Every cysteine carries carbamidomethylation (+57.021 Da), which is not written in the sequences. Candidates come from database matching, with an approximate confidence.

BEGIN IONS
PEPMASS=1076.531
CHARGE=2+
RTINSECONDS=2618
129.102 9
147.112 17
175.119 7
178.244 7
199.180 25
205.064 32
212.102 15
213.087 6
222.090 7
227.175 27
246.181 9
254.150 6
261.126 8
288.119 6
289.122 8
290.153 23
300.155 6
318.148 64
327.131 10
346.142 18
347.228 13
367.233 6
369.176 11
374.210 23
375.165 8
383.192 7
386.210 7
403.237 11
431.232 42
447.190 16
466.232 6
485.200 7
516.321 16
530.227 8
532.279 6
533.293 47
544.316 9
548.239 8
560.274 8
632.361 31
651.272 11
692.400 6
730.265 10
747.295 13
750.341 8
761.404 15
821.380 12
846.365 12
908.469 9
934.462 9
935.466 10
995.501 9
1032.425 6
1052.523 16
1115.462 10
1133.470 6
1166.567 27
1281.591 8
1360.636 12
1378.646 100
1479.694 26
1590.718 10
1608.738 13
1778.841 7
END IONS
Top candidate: LIM(+15.99)GLETPDNGSFEVGETVK (high)
PTMs: oxidation on M3 | Chemical formula: C93H150N22O34S | Calculated monoisotopic mass: 2151.0406 Da | Matched intensity: 71% | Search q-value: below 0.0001 | Source protein: Energy-dependent translational throttle protein EttA (ettA, A0A246EX97) | Residues: 379-398 | Taxon: Prevotella intermedia | Stretches of unproven order: G16-E17
Assigned peaks: 129.102 y1-18; 147.112 y1; 199.180 a2; 205.064 internal M(+15.99)G; 213.087 internal PD; 227.175 b2; 246.181 y2; 261.126 internal IM(+15.99); 288.119 internal GET; 300.155 internal GLE; 318.148 internal IM(+15.99)G; 327.131 internal PDN; 347.228 y3; 367.233 b4-64; 374.210 b3; 403.237 a4; 431.232 b4; 447.190 internal M(+15.99)GLE; 516.321 a5; 533.293 y5; 544.316 b5; 632.361 y6; 761.404 y7; 908.469 y8; 995.501 y9; 1052.523 y10; 1166.567 y11; 1281.591 y12; 1360.636 y13-18; 1378.646 y13; 1479.694 y14; 1590.718 y15-18; 1608.738 y15; 1778.841 y17

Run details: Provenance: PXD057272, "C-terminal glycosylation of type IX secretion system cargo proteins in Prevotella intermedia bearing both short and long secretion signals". Organism of origin: Prevotella intermedia ATCC 25611 = DSM 20706. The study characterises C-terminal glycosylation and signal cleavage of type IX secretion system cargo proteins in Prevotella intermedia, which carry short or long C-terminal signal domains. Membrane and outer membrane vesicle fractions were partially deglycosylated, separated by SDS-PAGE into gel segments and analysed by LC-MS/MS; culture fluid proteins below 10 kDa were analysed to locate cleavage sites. Digestion protease: trypsin. The instrument was Orbitrap Fusion Lumos.